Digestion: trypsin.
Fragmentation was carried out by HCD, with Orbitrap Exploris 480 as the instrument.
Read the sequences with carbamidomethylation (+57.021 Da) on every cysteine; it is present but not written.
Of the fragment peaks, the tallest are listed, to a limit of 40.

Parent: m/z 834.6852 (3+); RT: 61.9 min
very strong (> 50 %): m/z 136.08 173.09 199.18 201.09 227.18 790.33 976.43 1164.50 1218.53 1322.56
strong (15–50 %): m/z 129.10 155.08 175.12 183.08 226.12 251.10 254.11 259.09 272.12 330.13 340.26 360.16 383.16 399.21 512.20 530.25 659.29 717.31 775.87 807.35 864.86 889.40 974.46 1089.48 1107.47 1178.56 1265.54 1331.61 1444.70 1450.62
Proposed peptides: {"EAAEEMLDYQGTGMSVMEMSHR": "99%"}
PTMs: none; Elemental formula: C101H160N28O38S4; Error: +0.3 ppm; Intensity explained: 65%; Cleavages seen: 16 of 21; Residues whose order the peaks leave open: E1-A2, E4-L7, S20-H21
What each peak is: [(201.09, "b_2"), (1322.56, "y_12"), (976.43, "y_8"), (790.33, "y_6"), (1164.50, "y_10"), (173.09, "a_2"), (136.08, "imm Y"), (659.29, "y_5"), (175.12, "y_1"), (330.13, "int. AEE"), (259.09, "int. EE"), (889.40, "y_7"), (512.20, "b_5-H2O"), (530.25, "y_4"), (399.21, "y_3"), (383.16, "b_4-H2O"), (183.08, "b_2-H2O"), (1107.47, "y_9"), (272.12, "b_3"), (1265.54, "y_11"), (1450.62, "y_13"), (717.31, "y_13-NH3(2+)"), (360.16, "int. MLD"), (254.11, "b_3-H2O"), (807.35, "y_14(2+)"), (864.86, "y_15(2+)")]